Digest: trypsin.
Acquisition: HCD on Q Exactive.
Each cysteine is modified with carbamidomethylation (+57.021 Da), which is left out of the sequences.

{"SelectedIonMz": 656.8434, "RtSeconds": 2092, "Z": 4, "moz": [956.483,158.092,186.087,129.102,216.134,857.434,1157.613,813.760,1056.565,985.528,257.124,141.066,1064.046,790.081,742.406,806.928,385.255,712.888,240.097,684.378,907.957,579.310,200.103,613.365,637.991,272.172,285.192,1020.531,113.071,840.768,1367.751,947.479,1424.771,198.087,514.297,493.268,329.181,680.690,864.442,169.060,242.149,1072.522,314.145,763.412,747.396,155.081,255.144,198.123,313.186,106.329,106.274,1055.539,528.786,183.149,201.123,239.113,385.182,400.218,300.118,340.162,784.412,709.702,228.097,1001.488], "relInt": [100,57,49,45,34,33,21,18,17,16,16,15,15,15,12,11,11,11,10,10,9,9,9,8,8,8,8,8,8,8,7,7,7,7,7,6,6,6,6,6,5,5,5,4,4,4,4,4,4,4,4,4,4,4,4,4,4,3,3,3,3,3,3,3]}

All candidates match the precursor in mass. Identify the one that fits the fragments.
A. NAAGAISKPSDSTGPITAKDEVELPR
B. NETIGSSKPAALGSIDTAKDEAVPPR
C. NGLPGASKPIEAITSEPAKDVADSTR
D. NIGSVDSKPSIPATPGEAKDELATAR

A fits best. Matched b and y ion counts: 34 for A, 2 for B, 0 for C and 0 for D.

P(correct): 0.99
Annotation: {"272.172": "y2", "385.255": "y3", "514.297": "y4", "613.365": "y5", "742.406": "y6", "857.434": "y7", "985.528": "y8", "493.268": "y8++", "329.181": "y8+++", "1056.565": "y9", "528.786": "y9++", "1157.613": "y10", "579.310": "y10++", "1367.751": "y12", "684.378": "y12++", "1424.771": "y13", "712.888": "y13++", "763.412": "y14++", "806.928": "y15++", "864.442": "y16++", "907.957": "y17++", "956.483": "y18++", "637.991": "y18+++", "1020.531": "y19++", "680.690": "y19+++", "1064.046": "y20++", "709.702": "y20+++", "747.396": "y21+++", "790.081": "y23+++", "813.760": "y24+++", "186.087": "b2", "257.124": "b3", "314.145": "b4", "385.182": "b5", "255.144": "y2-NH3", "947.479": "y18-H2O++", "1055.539": "y20-NH3++", "169.060": "b2-NH3", "239.113": "b3-H2O", "240.097": "b3-NH3", "158.092": "a2", "155.081": "internal GP", "198.123": "internal SK-H2O", "200.103": "internal AAG", "201.123": "internal IS", "216.134": "internal SK", "242.149": "internal GAI", "300.118": "internal PSD", "313.186": "internal SKP", "400.218": "internal SKPS"}